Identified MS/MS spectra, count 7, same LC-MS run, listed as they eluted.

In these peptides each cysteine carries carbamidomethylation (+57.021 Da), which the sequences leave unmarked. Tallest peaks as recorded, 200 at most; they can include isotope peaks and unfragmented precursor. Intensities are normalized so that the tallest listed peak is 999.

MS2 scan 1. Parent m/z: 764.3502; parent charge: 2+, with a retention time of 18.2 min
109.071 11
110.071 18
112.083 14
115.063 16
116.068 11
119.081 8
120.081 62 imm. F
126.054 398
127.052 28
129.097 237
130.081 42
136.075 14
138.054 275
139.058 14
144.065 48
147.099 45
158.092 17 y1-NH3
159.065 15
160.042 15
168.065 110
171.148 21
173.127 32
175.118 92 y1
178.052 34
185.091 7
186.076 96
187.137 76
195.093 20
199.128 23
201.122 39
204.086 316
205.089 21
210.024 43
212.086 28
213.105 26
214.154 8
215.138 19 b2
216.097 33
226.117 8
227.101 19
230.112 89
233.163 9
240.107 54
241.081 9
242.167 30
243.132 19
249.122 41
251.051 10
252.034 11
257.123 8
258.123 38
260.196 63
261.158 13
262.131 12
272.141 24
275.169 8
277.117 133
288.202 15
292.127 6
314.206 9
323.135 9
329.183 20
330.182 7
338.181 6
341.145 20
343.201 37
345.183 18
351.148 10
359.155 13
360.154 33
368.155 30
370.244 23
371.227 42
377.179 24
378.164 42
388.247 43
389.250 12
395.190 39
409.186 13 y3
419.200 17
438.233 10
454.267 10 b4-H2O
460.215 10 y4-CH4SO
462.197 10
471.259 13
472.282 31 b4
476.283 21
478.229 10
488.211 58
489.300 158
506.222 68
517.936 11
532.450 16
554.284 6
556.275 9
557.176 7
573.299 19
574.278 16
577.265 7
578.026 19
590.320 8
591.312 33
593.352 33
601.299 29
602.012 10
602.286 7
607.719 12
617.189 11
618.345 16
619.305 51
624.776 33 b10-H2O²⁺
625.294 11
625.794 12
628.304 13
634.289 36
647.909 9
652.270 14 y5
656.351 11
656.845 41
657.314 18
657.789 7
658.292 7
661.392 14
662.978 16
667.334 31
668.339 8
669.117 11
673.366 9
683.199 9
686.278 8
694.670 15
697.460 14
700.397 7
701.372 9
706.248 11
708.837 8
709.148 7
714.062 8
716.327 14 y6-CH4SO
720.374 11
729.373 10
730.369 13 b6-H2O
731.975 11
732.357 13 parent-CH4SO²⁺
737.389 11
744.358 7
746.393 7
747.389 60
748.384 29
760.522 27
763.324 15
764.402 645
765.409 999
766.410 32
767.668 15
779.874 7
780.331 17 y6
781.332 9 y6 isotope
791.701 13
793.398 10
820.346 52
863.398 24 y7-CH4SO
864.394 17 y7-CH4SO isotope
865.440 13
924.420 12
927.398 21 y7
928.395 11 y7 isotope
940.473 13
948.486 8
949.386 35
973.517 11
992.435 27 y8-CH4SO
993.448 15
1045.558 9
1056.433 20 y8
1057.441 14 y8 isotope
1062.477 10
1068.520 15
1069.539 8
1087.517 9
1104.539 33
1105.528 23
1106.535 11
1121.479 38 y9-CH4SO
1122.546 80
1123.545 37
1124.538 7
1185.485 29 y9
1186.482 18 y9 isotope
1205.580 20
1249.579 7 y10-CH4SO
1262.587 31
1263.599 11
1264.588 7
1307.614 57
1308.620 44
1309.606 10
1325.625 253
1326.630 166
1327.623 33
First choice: TLKEEFQQDM(+15.99)SR
P(correct): 90%
Could also be: none close
Modifications: oxidation on M10 | Matched intensity: 8% | Protein's organism: Mus musculus

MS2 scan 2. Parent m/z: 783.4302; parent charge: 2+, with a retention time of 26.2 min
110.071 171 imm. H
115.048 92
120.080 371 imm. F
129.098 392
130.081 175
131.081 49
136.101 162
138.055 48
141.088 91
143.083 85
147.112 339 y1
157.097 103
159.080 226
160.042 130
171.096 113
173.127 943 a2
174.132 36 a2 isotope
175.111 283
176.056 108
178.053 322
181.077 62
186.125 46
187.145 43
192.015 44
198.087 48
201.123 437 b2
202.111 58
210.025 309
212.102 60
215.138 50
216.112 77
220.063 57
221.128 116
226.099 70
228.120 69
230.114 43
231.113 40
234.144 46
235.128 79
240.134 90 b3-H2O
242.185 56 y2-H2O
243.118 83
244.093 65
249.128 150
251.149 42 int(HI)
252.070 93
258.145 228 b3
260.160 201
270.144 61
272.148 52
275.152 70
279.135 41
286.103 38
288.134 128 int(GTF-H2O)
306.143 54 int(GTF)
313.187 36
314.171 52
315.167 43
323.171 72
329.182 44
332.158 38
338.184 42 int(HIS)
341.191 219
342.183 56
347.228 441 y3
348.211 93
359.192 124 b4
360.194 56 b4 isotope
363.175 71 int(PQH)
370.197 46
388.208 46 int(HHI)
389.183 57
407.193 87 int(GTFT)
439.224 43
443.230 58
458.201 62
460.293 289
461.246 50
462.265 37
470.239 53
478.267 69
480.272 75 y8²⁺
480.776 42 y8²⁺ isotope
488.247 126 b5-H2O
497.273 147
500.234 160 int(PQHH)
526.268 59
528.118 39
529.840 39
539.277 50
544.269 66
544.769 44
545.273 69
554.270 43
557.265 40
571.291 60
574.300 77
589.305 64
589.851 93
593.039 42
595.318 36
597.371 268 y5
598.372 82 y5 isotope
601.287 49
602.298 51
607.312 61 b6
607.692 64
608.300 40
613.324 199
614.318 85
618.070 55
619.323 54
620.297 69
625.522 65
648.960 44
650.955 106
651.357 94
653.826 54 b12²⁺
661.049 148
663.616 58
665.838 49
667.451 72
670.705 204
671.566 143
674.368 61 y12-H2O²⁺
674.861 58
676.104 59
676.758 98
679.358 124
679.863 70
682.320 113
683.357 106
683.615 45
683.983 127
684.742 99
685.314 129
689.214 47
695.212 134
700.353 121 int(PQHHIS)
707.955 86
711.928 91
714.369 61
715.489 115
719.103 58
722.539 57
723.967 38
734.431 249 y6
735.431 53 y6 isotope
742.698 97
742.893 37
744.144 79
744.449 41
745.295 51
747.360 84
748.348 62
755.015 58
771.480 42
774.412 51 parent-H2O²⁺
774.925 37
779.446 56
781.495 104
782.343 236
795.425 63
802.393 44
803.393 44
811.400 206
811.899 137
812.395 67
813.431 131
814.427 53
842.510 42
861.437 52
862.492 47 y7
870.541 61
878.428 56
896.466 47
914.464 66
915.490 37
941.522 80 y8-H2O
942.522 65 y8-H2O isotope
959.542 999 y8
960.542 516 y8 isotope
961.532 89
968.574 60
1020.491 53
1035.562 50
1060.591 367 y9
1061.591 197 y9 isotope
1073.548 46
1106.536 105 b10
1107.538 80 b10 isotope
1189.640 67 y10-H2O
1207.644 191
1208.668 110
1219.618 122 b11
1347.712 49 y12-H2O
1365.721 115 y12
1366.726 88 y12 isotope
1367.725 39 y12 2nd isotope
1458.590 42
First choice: SLGTFTPQHHISLK
P(correct): 99%
Could also be: none close
Modifications: none | Matched intensity: 38% | Protein's organism: Mus musculus

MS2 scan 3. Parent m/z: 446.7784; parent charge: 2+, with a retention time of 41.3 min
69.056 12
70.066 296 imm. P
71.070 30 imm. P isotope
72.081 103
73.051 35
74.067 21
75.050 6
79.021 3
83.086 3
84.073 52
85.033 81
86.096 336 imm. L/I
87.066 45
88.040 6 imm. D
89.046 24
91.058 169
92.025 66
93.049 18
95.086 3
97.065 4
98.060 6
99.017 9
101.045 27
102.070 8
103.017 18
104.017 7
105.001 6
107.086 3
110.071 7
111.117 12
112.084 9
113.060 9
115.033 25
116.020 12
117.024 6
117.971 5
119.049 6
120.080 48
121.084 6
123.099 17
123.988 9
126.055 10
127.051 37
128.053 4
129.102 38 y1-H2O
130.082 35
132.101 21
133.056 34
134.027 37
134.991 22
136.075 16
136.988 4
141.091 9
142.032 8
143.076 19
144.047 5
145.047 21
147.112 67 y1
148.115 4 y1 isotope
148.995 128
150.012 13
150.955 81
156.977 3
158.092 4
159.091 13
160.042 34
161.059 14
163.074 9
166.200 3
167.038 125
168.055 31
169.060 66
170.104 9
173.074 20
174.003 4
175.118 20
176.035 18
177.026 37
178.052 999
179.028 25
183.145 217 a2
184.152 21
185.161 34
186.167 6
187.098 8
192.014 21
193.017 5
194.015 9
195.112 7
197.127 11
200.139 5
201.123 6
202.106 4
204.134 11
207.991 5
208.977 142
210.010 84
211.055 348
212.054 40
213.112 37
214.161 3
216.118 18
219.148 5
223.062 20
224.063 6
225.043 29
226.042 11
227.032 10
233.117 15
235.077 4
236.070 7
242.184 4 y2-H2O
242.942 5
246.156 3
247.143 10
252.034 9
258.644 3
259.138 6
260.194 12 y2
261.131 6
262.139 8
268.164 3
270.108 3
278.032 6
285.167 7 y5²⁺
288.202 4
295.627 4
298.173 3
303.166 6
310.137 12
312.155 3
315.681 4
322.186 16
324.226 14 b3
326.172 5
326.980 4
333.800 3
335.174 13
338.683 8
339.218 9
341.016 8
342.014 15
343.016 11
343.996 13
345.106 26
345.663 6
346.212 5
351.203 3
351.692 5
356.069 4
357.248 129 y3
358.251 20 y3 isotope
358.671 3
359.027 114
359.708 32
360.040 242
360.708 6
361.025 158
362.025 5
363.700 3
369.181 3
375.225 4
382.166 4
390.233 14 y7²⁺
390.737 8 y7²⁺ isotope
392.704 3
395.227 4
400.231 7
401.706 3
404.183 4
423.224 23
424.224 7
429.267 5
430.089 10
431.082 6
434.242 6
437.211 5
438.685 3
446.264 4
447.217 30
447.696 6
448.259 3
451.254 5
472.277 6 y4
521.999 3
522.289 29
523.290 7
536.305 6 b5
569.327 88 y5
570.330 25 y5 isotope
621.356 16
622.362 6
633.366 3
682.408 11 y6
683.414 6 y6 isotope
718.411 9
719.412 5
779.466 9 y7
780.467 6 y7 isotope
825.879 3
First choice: LPLPDPLK
P(correct): 98%
Could also be: none close
Modifications: none | Matched intensity: 22%

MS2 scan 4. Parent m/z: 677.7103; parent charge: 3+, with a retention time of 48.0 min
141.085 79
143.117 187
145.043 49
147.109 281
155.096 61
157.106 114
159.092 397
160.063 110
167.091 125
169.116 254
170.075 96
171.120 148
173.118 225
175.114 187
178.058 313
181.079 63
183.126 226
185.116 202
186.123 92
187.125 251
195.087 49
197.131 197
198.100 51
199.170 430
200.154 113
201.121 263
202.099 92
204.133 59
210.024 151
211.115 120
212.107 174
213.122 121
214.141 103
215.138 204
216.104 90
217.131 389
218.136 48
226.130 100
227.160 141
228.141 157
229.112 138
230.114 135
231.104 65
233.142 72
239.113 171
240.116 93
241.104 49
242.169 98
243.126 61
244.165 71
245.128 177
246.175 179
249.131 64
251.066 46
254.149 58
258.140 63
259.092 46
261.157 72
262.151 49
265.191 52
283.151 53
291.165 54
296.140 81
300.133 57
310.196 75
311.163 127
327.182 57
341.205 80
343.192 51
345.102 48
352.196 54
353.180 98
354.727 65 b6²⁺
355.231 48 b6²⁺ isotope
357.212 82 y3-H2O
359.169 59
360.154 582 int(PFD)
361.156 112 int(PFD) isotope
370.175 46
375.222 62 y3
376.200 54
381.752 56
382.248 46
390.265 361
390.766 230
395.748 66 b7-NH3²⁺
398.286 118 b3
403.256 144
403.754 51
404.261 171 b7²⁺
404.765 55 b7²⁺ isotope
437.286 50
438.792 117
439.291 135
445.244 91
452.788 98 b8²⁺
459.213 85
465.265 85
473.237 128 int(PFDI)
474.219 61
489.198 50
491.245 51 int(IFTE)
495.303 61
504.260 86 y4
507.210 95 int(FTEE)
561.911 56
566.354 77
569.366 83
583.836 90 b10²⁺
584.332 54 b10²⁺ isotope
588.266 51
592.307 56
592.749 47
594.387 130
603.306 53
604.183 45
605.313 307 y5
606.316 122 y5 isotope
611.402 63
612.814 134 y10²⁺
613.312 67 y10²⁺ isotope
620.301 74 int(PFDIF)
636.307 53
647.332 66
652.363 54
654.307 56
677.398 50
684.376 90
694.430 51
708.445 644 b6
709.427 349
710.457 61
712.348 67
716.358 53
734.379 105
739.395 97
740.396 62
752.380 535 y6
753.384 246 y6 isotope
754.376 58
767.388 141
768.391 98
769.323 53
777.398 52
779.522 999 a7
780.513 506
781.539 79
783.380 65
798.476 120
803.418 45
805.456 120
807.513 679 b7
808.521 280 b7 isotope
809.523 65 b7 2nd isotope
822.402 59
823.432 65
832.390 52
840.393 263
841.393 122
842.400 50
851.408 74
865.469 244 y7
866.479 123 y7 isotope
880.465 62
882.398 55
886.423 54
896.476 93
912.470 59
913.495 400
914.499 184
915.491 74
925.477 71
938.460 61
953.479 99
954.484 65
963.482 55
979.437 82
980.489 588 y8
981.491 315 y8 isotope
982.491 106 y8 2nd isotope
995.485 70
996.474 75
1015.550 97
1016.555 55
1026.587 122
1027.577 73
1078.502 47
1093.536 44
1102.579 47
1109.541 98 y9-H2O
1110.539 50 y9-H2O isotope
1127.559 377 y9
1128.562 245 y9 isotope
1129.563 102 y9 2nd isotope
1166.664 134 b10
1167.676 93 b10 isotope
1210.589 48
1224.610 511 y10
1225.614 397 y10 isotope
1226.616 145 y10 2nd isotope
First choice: LKRPVNVPFDIFTEEVK
P(correct): 99%
Could also be: none close
Modifications: none | Matched intensity: 36% | Protein's organism: Mus musculus

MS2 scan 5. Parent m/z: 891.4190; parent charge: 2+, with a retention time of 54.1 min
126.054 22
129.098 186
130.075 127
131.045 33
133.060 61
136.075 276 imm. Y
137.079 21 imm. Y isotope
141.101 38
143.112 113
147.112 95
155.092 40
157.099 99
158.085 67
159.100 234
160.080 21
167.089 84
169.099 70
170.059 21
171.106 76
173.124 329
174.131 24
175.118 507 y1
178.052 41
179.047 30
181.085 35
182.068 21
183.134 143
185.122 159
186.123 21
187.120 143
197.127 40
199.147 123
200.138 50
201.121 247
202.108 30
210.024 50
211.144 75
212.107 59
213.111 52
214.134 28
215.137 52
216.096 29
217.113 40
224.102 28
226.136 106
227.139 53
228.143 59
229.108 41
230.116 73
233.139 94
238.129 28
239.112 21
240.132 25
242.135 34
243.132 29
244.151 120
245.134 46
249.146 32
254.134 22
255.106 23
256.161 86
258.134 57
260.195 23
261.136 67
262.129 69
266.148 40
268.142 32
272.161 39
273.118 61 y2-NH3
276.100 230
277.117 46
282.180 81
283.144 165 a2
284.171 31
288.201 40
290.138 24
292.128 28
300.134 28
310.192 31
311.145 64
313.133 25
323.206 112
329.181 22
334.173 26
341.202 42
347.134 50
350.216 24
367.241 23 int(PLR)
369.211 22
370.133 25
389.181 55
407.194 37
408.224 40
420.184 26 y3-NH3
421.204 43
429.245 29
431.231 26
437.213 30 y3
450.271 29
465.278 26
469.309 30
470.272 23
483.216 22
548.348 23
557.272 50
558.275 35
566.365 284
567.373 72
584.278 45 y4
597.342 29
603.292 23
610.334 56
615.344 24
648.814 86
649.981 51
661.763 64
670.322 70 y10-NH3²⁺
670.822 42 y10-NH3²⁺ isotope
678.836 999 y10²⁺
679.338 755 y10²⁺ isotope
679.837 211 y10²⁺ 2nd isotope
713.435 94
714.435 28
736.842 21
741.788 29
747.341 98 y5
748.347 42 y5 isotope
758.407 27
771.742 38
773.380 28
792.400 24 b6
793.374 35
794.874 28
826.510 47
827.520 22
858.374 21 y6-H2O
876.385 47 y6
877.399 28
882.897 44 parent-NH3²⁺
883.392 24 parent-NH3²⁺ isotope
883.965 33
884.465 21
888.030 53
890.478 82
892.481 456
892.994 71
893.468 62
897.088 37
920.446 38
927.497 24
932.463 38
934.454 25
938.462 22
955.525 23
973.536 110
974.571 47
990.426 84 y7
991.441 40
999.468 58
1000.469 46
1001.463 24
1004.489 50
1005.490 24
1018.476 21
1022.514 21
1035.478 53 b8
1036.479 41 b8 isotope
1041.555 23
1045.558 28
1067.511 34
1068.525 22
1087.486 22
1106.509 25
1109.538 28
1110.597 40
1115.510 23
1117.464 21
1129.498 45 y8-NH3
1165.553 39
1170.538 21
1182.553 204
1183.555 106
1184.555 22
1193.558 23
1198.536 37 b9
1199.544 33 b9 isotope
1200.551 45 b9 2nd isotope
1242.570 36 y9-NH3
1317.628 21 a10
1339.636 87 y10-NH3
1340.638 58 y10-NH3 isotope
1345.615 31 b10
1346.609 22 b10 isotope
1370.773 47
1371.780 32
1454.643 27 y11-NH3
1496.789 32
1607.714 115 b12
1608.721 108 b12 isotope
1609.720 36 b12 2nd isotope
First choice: YFDPLRNEYFFDR
P(correct): 99%
Could also be: none close
Modifications: none | Matched intensity: 32%

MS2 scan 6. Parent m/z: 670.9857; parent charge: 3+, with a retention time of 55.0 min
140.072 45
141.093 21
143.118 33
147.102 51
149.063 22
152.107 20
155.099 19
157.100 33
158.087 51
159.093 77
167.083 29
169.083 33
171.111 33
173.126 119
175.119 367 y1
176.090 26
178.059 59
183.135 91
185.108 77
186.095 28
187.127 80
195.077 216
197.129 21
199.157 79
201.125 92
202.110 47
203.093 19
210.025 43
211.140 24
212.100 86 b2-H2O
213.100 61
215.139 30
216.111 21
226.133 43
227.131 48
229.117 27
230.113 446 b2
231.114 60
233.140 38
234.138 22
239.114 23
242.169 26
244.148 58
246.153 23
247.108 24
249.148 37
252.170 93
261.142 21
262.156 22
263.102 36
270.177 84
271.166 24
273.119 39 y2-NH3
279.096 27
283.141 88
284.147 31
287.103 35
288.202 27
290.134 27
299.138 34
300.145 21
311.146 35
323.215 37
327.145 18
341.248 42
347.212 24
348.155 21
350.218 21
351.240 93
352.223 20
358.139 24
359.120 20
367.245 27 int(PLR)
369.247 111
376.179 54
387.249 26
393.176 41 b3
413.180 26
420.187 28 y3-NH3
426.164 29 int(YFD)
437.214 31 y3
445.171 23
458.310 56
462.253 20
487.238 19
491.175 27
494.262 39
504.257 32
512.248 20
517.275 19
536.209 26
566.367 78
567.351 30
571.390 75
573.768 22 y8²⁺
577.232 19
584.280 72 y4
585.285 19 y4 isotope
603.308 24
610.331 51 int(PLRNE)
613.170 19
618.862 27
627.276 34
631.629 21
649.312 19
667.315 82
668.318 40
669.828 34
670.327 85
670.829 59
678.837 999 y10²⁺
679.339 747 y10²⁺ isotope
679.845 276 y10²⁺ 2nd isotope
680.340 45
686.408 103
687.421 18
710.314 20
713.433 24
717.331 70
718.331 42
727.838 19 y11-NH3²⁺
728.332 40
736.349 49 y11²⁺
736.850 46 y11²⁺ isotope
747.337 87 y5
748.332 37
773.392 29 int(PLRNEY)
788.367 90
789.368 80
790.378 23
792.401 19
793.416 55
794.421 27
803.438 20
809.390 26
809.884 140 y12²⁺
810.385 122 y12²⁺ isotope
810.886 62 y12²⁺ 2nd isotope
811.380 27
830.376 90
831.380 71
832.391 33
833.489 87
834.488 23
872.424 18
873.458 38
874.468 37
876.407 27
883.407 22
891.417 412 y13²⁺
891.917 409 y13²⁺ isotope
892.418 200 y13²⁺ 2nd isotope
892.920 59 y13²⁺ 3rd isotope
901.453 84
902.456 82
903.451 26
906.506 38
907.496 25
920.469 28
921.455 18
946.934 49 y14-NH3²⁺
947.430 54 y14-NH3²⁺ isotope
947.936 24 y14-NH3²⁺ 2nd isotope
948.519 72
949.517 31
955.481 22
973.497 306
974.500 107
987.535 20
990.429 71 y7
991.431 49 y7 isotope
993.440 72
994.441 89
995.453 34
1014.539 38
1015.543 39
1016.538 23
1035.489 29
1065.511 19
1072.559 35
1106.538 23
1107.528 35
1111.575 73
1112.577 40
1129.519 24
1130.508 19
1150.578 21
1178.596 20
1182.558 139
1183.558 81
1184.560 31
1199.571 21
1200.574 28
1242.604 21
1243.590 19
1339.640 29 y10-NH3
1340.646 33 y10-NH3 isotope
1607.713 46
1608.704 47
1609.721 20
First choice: TQYFDPLRNEYFFDR
P(correct): 99%
Could also be: none close
Modifications: none | Matched intensity: 42% | Protein's organism: Mus musculus
Probably mixed in: NRPSFDAILYYYQSGGR, charge 3, m/z 669.66; its peaks: y6 667.315, b6 717.331, b7 788.367, y7 830.376, b8 901.453, y8 993.440, b9 1014.539

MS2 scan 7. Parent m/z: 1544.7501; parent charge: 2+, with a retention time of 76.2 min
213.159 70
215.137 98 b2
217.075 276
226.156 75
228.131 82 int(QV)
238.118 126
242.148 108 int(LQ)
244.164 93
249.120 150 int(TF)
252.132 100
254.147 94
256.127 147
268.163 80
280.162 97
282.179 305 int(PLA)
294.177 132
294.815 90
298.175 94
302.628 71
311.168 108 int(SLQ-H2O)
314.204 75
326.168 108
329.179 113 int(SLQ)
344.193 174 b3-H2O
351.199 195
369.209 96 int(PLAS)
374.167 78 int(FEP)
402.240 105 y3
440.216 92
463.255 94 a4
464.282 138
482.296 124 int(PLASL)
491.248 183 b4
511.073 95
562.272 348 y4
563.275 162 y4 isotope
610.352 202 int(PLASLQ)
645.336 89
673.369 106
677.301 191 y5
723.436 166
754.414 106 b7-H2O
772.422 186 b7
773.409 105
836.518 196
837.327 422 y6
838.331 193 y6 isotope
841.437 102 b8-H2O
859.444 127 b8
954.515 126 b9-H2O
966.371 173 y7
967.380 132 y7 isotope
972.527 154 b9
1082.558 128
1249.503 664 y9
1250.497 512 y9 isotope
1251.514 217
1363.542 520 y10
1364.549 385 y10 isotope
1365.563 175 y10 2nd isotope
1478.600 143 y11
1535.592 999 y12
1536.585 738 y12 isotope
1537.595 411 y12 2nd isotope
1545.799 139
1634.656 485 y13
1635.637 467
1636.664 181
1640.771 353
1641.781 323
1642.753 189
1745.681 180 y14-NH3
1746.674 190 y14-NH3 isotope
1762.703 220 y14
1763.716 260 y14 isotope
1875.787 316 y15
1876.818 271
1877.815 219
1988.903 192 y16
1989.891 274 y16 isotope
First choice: LTFEPLASLQLLQVGDNPWECDCNLR
P(correct): 99%
Could also be: none close
Modifications: only the fixed ones | Matched intensity: 67% | Protein's organism: Mus musculus

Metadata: Taxon: Mus musculus. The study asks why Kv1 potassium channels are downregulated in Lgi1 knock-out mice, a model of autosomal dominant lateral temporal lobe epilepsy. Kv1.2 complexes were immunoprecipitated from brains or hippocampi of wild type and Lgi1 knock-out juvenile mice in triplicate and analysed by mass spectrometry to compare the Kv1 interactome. Conditions of this sample: extract: anti-Kv1.2 immunoprecipitate (CHAPS-solubilised). Protease: trypsin. Which instrument? Q Exactive.